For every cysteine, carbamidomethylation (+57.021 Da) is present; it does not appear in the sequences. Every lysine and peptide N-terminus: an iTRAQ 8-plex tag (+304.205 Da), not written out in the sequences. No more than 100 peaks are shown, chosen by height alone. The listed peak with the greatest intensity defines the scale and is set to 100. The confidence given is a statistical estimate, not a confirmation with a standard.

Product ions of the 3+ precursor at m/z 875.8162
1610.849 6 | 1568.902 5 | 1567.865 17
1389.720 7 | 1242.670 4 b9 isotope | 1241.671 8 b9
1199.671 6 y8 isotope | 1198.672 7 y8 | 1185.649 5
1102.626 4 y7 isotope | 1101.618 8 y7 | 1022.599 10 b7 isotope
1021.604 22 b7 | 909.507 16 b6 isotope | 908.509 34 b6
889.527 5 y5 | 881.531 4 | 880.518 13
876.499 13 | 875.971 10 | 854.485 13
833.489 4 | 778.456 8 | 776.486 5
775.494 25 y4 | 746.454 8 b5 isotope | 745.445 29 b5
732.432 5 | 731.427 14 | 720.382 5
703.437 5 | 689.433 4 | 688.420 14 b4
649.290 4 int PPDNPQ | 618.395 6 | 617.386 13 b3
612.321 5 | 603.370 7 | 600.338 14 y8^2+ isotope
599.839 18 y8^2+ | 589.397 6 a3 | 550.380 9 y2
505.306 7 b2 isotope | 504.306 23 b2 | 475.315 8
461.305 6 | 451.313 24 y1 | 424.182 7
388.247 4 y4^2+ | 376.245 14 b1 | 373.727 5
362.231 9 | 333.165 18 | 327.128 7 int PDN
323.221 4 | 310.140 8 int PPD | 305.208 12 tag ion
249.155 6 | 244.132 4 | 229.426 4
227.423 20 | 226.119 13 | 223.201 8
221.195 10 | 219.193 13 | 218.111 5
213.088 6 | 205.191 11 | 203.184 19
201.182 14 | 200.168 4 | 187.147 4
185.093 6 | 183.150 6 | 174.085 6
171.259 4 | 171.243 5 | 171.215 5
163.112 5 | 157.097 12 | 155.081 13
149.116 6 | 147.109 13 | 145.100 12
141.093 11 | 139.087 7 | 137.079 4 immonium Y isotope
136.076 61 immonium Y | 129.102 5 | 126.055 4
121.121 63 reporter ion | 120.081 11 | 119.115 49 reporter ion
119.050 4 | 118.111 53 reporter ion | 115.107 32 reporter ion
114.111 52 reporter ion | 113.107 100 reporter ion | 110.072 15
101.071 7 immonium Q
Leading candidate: AQIAGYLYGVSPPDNPQVK (99%)
PTMs: only the fixed ones; Formula: C106[13C]14H189N29[15N]2O34; Precursor error: -5.9 ppm; Bond coverage: 14 of 18; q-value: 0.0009

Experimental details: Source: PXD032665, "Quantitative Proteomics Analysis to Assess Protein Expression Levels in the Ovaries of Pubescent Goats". Derived from Capra hircus. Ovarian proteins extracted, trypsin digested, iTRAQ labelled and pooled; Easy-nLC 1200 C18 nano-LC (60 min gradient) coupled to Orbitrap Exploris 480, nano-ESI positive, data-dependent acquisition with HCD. Experimental condition: strain: Anhui white goat; material: ovary; itraq mix: prepubertal and pubertal ovaries. The sample was digested using trypsin.